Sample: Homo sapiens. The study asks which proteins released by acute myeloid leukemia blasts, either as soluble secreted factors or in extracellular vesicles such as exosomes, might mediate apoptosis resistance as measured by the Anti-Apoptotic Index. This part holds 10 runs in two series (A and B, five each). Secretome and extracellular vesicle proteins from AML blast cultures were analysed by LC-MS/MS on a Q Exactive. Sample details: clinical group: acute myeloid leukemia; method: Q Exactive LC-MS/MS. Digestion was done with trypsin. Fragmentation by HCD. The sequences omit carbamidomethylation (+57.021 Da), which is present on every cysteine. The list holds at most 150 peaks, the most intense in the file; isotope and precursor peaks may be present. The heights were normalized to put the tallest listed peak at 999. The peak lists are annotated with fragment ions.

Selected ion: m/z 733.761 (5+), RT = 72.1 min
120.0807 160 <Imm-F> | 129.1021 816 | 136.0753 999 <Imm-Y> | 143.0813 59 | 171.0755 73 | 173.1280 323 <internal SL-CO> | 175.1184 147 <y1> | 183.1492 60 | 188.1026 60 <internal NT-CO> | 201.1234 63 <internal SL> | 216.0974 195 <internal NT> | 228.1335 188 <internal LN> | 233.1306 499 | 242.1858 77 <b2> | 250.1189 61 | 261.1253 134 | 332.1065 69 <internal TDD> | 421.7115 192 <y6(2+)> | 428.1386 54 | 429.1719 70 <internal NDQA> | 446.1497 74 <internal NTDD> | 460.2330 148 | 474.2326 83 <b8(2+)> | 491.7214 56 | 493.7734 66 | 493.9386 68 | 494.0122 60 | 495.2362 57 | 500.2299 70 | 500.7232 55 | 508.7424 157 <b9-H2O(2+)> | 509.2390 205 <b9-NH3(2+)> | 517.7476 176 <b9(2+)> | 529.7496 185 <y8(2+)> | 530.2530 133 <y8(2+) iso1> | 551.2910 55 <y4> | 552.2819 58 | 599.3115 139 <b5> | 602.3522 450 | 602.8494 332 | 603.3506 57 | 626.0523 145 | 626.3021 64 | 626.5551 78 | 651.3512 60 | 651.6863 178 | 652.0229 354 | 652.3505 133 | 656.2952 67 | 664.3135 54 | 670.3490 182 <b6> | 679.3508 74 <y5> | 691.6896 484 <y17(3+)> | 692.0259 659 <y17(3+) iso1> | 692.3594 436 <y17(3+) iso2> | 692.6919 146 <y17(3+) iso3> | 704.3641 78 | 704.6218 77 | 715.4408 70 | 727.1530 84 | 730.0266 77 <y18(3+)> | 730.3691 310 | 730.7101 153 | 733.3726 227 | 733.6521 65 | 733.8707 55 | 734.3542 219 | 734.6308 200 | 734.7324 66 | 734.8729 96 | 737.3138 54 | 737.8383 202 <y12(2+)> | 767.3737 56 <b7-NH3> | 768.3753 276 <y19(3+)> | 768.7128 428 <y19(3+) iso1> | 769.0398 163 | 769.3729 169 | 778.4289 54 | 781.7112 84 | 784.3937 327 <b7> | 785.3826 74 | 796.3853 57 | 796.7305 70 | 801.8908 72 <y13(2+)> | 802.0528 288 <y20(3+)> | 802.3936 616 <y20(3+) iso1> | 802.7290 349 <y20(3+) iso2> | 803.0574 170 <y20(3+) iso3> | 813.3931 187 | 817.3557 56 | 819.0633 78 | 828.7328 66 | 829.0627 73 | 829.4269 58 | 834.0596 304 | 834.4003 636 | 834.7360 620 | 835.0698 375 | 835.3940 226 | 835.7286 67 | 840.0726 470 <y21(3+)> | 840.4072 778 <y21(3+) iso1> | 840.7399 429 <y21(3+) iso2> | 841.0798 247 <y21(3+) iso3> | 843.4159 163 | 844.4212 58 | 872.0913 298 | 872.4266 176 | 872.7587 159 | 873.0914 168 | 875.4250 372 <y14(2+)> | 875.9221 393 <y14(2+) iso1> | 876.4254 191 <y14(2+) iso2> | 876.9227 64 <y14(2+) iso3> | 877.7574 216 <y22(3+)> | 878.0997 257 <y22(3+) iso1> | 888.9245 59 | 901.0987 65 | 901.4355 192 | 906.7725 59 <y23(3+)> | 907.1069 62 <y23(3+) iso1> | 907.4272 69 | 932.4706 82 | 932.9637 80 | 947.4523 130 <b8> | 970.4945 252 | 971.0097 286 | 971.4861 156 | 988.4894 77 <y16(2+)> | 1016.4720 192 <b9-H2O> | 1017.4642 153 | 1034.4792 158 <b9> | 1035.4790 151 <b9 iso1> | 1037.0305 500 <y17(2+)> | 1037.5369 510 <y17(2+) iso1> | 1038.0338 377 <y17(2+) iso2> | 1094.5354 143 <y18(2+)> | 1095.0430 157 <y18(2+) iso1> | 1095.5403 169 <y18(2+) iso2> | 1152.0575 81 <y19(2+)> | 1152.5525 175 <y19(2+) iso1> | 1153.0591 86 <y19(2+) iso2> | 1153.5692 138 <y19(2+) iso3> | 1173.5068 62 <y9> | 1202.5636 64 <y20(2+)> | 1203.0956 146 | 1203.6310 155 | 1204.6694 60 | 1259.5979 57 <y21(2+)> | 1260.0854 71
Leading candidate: LKNDQANYSLNTDDPLIFKSTLDTDYQM[Oxidation]TKR
ID confidence: very high
Runners-up: -
Modifications: oxidation on M28; Monoisotopic mass: 3663.7727 Da